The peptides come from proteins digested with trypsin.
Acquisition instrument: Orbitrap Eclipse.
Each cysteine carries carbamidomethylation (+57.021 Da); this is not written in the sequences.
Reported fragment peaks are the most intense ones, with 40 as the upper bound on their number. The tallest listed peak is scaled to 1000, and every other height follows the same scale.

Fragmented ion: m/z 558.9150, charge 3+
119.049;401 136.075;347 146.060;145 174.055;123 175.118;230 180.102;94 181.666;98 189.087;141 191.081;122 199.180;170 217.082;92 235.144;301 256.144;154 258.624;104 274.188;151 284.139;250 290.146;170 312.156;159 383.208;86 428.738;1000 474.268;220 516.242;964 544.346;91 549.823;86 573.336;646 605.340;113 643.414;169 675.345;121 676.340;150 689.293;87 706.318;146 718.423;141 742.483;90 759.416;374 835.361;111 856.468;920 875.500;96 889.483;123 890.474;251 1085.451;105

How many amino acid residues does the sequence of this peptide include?
13 amino acid residues.

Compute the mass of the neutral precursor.
Neutral mass: 1673.723 Da; formula: (m/z − 1.00728) × 3.

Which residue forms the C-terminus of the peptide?
R = arginine.

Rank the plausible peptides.
DTLIM[Oxidation]SYEW[Trp->Kynurenin]PEDR
Assignment confidence: fairly confident
Runners-up: none found

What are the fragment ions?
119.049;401[unassigned] 136.075;347[imm(Y)] 146.060;145[unassigned] 174.055;123[unassigned] 175.118;230[y1] 180.102;94[unassigned] 181.666;98[unassigned] 189.087;141[a2] 191.081;122[unassigned] 199.180;170[unassigned] 217.082;92[b2] 235.144;301[unassigned] 256.144;154[unassigned] 258.624;104[y4++] 274.188;151[unassigned] 284.139;250[unassigned] 290.146;170[y2] 312.156;159[b3-H2O] 383.208;86[unassigned] 428.738;1000[unassigned] 474.268;220[unassigned] 516.242;964[y4] 544.346;91[unassigned] 549.823;86[unassigned] 573.336;646[unassigned] 605.340;113[unassigned] 643.414;169[unassigned] 675.345;121[unassigned] 676.340;150[unassigned] 689.293;87[y5-NH3] 706.318;146[y5] 718.423;141[unassigned] 742.483;90[unassigned] 759.416;374[unassigned] 835.361;111[y6] 856.468;920[unassigned] 875.500;96[unassigned] 889.483;123[unassigned] 890.474;251[unassigned] 1085.451;105[y8]

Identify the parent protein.
Conserved protein TB16.3 (TB16.3, O53519), residues 63 to 75.